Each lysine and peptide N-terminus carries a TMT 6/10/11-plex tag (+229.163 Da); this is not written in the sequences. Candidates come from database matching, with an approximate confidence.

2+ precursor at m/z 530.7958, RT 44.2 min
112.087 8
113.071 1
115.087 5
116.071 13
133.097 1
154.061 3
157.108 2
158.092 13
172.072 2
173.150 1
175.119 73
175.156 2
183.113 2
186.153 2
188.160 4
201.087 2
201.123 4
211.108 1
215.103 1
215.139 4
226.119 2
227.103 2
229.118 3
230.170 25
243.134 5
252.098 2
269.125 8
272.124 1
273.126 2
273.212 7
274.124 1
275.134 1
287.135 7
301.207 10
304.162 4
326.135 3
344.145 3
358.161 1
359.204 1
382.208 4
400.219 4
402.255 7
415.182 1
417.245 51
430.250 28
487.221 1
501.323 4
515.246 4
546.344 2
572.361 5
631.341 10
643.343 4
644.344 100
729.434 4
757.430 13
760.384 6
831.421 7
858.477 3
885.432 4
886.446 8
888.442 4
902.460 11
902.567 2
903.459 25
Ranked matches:
1. AEVDLER (moderate, 65%)
Measured neutral mass: 1059.577 Da
Identified fragments: 112.087: immonium R-NH3, 157.108: y1-H2O+, 158.092: y1-NH3+, 175.119: y1+, 201.123: int. EV-CO, 211.108: int. EV-H2O, 215.103: int. VD, 215.139: int. LE-CO, 229.118: int. EV, 230.170: whole tag, 243.134: int. LE, 273.212: a1+, 287.135: y2-NH3+, 301.207: b1+, 304.162: y2+, 326.135: int. EVD-H2O, 344.145: int. EVD, 358.161: int. DLE, 400.219: y3-NH3+, 402.255: a2+, 417.245: y3+, 430.250: b2+, 501.323: a3+, 515.246: y4-NH3+, 631.341: y5+, 644.344: b4+, 729.434: a5+, 757.430: b5+, 760.384: y6+

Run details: The sample is from Homo sapiens. The sample: strain: HUDEP2; material: cells; mixed conditions: wild type and HBB knockout. The sample was digested using trypsin. Instrument = LTQ Orbitrap; fragmentation = HCD.